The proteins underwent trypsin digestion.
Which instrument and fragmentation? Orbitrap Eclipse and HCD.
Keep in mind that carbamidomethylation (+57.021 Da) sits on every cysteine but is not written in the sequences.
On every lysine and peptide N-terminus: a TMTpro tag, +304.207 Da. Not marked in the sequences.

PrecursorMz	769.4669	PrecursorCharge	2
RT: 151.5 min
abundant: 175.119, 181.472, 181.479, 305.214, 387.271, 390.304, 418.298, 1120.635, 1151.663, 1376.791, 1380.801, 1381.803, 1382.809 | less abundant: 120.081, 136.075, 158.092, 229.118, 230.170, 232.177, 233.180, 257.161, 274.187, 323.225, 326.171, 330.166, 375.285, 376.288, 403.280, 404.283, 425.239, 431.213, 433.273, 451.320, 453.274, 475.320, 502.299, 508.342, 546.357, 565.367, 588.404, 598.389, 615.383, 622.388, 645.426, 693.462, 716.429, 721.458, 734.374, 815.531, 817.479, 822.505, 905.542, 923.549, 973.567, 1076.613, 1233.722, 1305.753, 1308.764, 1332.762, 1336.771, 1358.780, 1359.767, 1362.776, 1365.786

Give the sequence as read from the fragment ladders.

Precursor (2+) at m/z 769.4669: neutral mass 1536.919 Da.

y ladder (C-terminus first), start = water + proton (19.018):
y1 175.119: +156.101 = R
y2 274.187: +99.068 = V
y3 387.271: +113.084 = L/I
y4 502.299: +115.028 = D
y5 615.383: +113.084 = L/I
y6 716.429: +101.046 = T
y7 817.479: +101.050 = T
y? 973.567: +156.088 = a gap (could be R, or G + V, in either order)
y? 1120.635: +147.068 = F
Taking the last y ion from MH+ leaves 417.29 = L/I with the terminal +304.21

b-ion ladder, read starting at the N-terminus, from a single proton (1.007):
b1 418.298: +417.291 = L/I with the terminal +304.21
b2 565.367: +147.069 = F
b3 622.388: +57.021 = G
b4 721.458: +99.070 = V
b5 822.505: +101.047 = T
b6 923.549: +101.044 = T
b8 1151.663: +228.114 = a gap (could be D + L/I, or E + V, in either order)
What is left from the last b ion to MH+ less water: 368.25 = a gap, left open

Peptide match IFGVTTLDIVR; calc. mass 1536.920 Da. The ladders do not distinguish L from I.

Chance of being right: 99%
Ions assigned:
y1 175.119
y2 274.187
y3 387.271
y4 502.299
y5 615.383
y6 716.429
y7 817.479
y9 973.567
y10 1120.635
b1 418.298
b2 565.367
b3 622.388
b4 721.458
b5 822.505
b6 923.549
b8 1151.663
y1-NH3 158.092
y2-NH3 257.161
b6-H2O 905.542
a1 390.304
a4 693.462
internal LD 229.118
internal TLD 330.166
internal TTLD 431.213
imm. F 120.081
intact tag 305.214